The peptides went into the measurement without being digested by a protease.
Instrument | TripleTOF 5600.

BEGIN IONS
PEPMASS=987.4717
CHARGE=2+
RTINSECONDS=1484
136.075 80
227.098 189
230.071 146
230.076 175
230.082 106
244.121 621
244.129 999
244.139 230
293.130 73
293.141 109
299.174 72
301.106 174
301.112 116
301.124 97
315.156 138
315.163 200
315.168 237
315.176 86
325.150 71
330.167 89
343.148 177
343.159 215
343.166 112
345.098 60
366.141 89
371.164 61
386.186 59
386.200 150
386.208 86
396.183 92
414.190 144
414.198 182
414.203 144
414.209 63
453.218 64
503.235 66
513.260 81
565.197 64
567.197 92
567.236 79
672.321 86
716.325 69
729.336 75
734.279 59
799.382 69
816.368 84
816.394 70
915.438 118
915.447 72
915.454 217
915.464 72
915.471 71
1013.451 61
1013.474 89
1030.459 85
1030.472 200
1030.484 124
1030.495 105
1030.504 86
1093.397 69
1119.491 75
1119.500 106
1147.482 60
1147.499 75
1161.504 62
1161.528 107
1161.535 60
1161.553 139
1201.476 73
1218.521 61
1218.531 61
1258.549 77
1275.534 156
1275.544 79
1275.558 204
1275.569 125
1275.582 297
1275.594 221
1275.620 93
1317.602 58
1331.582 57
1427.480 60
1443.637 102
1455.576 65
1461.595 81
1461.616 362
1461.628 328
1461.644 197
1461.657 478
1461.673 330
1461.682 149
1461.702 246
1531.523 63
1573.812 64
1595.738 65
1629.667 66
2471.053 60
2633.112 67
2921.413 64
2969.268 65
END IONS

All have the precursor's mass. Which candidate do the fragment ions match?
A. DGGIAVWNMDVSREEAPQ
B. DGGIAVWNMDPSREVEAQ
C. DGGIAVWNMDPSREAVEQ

Option A.

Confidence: very strong
Matched peaks:
244.129  y2
315.168  y3
729.336  y6
816.394  y7
915.454  y8
1030.484  y9
1161.528  y10
1275.558  y11
1461.644  y12
816.368  y14 2+
230.076  b3
343.159  b4
414.198  b5
513.260  b6
227.098  y2-NH3
799.382  y7-NH3
1013.451  y9-NH3
1258.549  y11-NH3
1443.637  y12-H2O
325.150  b4-H2O
396.183  b5-H2O
386.200  a5
299.174  GGIA internal